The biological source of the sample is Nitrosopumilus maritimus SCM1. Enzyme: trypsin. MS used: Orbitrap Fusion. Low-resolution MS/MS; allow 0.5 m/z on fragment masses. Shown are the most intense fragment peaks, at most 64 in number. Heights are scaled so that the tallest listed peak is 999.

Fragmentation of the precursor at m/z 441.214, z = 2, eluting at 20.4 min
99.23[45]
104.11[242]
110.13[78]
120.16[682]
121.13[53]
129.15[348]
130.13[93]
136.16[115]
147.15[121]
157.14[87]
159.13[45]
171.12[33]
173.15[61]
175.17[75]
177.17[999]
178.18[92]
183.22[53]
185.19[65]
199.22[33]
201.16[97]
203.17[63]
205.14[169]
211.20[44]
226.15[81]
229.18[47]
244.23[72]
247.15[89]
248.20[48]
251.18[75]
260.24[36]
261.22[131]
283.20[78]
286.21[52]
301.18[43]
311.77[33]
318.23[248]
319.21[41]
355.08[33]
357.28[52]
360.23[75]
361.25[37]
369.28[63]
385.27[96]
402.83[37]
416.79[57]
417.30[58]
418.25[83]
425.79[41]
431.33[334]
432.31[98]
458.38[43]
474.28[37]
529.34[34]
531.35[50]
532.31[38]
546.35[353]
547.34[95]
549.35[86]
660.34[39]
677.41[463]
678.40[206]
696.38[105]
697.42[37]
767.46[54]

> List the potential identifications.
GFMDIGNK (confidence 0.99)

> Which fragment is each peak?
104.11 imm(M); 120.16 imm(F); 129.15 y1-H2O; 147.15 y1; 177.17 a2; 205.14 b2; 244.23 y2-NH3; 261.22 y2; 301.18 y3-NH3; 318.23 y3; 431.33 y4; 529.34 y5-NH3; 546.35 y5; 547.34 y5 13C; 660.34 y6-NH3; 677.41 y6; 678.40 y6 13C

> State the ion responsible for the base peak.
m/z 177.17 represents a2, namely the first 2 residues (GF), charge 1+, minus CO.

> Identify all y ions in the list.
y1, y2, y3, y4, y5 and y6.

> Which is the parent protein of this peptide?
Nucleotidyl transferase (Nmar_0541, A9A224), residues 212 to 219.

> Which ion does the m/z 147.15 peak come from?
You are looking at y1 at m/z 147.15, which corresponds to the last residue (K), charge 1+.